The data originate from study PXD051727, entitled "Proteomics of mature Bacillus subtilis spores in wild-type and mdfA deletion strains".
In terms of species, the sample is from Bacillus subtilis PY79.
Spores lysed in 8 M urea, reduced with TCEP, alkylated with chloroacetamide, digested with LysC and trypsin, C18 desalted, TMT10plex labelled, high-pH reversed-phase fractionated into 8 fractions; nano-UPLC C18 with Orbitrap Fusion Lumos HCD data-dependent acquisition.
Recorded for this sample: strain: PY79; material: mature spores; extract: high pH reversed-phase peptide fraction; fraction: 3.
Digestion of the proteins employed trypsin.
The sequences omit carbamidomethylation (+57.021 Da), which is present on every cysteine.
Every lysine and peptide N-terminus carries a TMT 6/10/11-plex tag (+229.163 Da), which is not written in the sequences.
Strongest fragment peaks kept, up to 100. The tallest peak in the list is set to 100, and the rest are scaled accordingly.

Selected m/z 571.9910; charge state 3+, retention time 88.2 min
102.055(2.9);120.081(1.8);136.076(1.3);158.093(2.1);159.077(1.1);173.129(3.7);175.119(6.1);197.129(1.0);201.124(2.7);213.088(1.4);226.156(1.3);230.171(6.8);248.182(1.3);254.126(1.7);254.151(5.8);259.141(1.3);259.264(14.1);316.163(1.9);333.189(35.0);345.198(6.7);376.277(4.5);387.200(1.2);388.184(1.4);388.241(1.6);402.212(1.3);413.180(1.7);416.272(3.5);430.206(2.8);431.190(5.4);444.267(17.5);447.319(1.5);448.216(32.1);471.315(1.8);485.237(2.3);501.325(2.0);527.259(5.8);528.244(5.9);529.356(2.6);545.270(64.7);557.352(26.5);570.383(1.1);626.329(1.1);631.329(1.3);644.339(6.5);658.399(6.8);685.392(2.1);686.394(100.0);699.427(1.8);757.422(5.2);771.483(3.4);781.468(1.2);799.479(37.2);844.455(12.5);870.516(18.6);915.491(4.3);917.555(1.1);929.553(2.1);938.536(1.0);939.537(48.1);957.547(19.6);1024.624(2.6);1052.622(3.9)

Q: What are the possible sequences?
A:
1. DVIELASIVPN(deam)GTR, 0.99

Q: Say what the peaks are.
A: 102.055 = immonium E, 158.093 = y1-NH3, 159.077 = int(AS), 173.129 = int(SI-CO), 175.119 = y1, 197.129 = int(VP), 201.124 = int(SI), 213.088 = int(PN(deam)), 230.171 = cleaved tag, 259.141 = y2-NH3, 316.163 = y3-NH3, 333.189 = y3, 345.198 = b1, 416.272 = a2, 430.206 = y4-H2O, 431.190 = y4-NH3, 444.267 = b2, 448.216 = y4, 527.259 = y5-H2O, 528.244 = y5-NH3, 529.356 = a3, 545.270 = y5, 557.352 = b3, 626.329 = y6-H2O, 644.339 = y6, 658.399 = a4, 685.392 = y13 2+, 686.394 = b4, 757.422 = y7, 771.483 = a5, 781.468 = b5-H2O, 799.479 = b5, 844.455 = y8, 870.516 = b6, 915.491 = y9, 929.553 = a7, 939.537 = b7-H2O, 957.547 = b7, 1052.622 = b8-H2O

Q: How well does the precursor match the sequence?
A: m/z (calc) = 571.9910; error = 0.0 ppm.

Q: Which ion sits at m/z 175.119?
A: The signal at m/z 175.119 is annotated y1: the last residue (R), charge 1+.